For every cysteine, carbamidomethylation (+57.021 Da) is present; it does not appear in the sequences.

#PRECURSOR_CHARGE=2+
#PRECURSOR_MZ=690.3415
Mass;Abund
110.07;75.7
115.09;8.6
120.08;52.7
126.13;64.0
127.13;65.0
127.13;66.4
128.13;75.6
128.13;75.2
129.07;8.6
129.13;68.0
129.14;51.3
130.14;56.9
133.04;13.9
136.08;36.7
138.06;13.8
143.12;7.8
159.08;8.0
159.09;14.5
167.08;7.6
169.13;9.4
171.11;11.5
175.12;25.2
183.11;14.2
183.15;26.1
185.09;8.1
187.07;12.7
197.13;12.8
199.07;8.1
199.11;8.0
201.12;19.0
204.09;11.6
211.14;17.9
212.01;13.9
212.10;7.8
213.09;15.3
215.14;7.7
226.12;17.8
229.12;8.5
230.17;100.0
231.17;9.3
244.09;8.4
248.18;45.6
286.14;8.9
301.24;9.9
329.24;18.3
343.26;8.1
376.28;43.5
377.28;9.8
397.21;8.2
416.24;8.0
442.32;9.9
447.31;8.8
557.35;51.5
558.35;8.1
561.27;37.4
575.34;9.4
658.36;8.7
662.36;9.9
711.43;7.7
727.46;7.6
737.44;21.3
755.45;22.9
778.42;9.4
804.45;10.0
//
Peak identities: 376.28: y3 +NDK | 230.17: b2 +KT | 329.24: b3 +V | 442.32: b4 +I | 557.35: b5 +D | 804.45: b7 +CS | 244.09: y2-H2O | 213.09: b2-NH3 | 301.24: a3 | 377.28: y3 isotope | 558.35: b5 isotope
Leading candidate: KTVIDCSISNDK
Assignment confidence: high, 90%
Molecular formula: C56H98N16O22S; Calculated mass: 1378.6762 Da; Precursor mass error: -5.6 ppm; Explained intensity: 19%; Protein: Transcription factor Dp-1 (Tfdp1, Q08639); Residues: 269-280; Taxon: Mus musculus; Observed mass: 1378.668 Da; Order taken from the database: K1-T2, C6-S7, I8-S9, N10-K12

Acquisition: Material from Mus musculus was analysed. The sample: strain: C57BL/6J; material: pancreatic islets. Fragment m/z values are accurate only to about 0.5.